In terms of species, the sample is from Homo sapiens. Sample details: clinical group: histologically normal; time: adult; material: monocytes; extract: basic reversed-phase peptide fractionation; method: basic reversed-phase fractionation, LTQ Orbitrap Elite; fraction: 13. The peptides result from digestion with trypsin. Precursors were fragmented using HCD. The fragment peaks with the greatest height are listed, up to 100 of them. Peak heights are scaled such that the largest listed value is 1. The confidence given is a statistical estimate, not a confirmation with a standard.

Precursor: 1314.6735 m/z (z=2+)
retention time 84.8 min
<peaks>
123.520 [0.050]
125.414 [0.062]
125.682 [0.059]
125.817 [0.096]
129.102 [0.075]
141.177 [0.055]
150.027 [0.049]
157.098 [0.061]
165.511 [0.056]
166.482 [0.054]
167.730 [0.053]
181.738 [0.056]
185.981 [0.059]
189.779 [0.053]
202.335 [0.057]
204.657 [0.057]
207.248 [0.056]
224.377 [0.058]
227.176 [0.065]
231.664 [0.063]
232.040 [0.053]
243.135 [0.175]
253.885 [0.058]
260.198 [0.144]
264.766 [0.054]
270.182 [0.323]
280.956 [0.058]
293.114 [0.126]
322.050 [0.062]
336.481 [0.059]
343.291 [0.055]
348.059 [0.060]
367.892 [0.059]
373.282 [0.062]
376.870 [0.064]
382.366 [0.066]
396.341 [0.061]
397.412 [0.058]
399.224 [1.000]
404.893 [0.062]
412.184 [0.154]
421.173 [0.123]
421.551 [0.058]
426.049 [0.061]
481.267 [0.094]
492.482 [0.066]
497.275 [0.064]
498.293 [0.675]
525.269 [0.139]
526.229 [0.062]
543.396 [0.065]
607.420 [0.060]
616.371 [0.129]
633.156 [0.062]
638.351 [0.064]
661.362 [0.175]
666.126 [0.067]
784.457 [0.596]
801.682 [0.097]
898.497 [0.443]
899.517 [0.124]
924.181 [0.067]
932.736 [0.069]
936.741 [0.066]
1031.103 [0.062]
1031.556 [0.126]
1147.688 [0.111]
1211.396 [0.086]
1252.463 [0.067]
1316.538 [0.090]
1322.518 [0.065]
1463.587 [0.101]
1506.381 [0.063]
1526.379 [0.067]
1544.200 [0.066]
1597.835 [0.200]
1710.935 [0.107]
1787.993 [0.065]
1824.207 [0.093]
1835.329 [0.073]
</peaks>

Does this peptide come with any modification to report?
Yes, list carbamylation on the N-terminus.

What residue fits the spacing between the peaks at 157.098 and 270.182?
The gap comes to 113.084. The residue that fits is leucine or isoleucine (L/I), residue mass 113.084.

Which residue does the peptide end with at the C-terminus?
K, lysine.

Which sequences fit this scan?
[Carbamyl]-LLEVYEQLGGEEDIVNPANELIK, 99%

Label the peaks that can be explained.
129.102 -> a(1), 157.098 -> b(1), 227.176 -> int(LI), 243.135 -> int(LE), 260.198 -> y(2), 270.182 -> b(2), 293.114 -> int(YE), 373.282 -> y(3), 399.224 -> b(3), 412.184 -> int(PANE), 421.173 -> int(YEQ), 498.293 -> b(4), 525.269 -> int(PANEL), 616.371 -> y(5), 638.351 -> int(PANELI), 661.362 -> b(5), 784.457 -> y(7), 898.497 -> y(8), 1031.556 -> b(8)

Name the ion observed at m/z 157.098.
The signal at m/z 157.098 corresponds to b(1), namely the first residue (L), charge 1+.

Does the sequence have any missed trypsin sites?
The peptide contains none.